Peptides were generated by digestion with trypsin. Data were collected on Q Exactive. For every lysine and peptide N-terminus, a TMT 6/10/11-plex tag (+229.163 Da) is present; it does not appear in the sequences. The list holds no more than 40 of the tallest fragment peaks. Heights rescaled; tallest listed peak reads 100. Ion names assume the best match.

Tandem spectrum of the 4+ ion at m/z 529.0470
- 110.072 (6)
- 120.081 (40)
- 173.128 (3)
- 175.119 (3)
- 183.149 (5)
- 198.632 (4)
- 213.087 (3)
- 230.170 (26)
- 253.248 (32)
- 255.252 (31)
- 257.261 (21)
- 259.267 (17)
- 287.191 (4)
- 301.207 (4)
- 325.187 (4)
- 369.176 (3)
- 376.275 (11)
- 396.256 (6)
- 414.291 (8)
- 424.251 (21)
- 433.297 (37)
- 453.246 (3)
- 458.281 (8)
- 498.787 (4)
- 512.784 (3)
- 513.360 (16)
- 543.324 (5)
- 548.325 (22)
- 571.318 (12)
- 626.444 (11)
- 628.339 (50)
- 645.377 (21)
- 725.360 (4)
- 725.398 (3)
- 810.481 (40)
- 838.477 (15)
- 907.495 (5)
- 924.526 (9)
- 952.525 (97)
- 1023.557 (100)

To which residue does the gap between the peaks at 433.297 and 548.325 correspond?
The spacing comes out at 115.028. That corresponds to aspartate (D), residue mass 115.027.

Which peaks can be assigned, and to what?
376.28 = y1 +K, 433.30 = y2 +G, 548.33 = y3 +D, 645.38 = y4 +P, 287.19 = b1 +G, 424.25 = b2 +H, 571.32 = b3 +F, 628.34 = b4 +G, 725.40 = b5 +P, 838.48 = b6 +I, 952.53 = b7 +N, 1023.56 = b8 +A, 396.26 = a2, 543.32 = a3, 810.48 = a6, 924.53 = a7, 213.09 = int(PD), 325.19 = int(PIN), 110.07 = immonium H, 120.08 = immonium F, 230.17 = cleaved tag

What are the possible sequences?
GHFGPINALAFNPDGK
Posterior probability: 0.99